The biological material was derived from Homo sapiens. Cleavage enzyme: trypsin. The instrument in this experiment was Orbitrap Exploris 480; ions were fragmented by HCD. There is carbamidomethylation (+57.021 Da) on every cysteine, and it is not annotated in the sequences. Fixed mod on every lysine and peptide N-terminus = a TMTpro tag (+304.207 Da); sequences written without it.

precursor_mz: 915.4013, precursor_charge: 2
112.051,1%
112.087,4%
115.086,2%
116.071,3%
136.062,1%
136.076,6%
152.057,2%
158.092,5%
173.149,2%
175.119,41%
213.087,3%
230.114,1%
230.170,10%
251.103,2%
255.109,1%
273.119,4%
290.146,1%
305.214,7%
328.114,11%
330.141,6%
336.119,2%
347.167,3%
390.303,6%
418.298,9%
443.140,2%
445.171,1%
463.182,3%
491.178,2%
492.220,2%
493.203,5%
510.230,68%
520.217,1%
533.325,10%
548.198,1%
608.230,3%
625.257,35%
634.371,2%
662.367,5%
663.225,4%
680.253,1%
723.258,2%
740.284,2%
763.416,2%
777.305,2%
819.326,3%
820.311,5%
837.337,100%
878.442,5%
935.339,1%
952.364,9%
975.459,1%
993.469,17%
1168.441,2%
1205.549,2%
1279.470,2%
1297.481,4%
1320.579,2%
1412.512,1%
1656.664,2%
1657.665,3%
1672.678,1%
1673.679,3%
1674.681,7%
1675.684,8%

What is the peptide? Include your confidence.
LDETDDPDDYGDR
Estimated probability: 0.99

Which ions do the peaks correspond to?
y(7) (837.337); y(4) (510.230); y(1) (175.119); y(5) (625.257); b(6) (993.469); int DDP (328.114); b(2) (533.325); y(8) (952.364); b(1) (418.298); whole tag (305.214); immonium Y (136.076); a(1) (390.303); y(3)-17 (330.141); y(4)-17 (493.203); b(5) (878.442); y(1)-17 (158.092); b(3) (662.367); y(7)-17 (820.311); immonium R-17 (112.087); y(2)-17 (273.119); int PDDYGD (663.225); y(11) (1297.481); y(7)-18 (819.326); int DP (213.087); y(3) (347.167); y(5)-17 (608.230); int DDPD (443.140); b(9) (1320.579); y(10) (1168.441); int PDDY (491.178); a(3) (634.371); y(4)-18 (492.220); y(11)-18 (1279.470); b(4) (763.416); int DYG (336.119); y(6) (740.284); y(6)-17 (723.258); b(8) (1205.549); y(2) (290.146); b(6)-18 (975.459); y(8)-17 (935.339); int PDDYG (548.198); y(12) (1412.512)

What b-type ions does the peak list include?
b1, b2, b3, b4, b5, b6, b8 and b9.